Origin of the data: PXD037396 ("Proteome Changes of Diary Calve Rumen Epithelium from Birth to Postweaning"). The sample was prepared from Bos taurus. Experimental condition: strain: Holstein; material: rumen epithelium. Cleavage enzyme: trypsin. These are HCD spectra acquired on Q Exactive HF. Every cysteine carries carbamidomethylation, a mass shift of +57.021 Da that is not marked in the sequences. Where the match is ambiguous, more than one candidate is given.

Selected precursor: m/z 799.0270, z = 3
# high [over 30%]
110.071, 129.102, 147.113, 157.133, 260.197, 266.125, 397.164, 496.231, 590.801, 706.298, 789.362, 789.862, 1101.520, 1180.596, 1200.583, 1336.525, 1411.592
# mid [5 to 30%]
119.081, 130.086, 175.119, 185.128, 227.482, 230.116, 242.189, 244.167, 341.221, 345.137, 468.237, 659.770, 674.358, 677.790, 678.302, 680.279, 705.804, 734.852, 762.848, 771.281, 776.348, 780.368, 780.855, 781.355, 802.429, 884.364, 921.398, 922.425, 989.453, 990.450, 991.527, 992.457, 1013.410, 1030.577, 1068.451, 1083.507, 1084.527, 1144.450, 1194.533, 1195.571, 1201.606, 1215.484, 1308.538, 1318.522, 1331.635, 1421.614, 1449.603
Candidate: TQDECHIEMAPGSHAQEVDIK
How sure: confident
Modified residues: only the fixed ones; Molecular formula: C98H155N29O37S2; Intensity explained: 32%; Bonds covered: 10 of 20; Species: Bos taurus; Order not fixed by the main ion series: T1-Q2, E4-H6, P11-H14, A15-D19
Identified fragments:
y1: 147.11
y2: 260.20
y7: 802.43
y11: 1180.60
y11++: 590.80
y19++: 1083.51
b2: 230.12
b3: 345.14
b6: 771.28
b7: 884.36
b8: 1013.41
b9: 1144.45
b10: 1215.48
b19++: 1068.45
y1-H2O: 129.10
y1-NH3: 130.09
y2-H2O: 242.19
imm. H: 110.07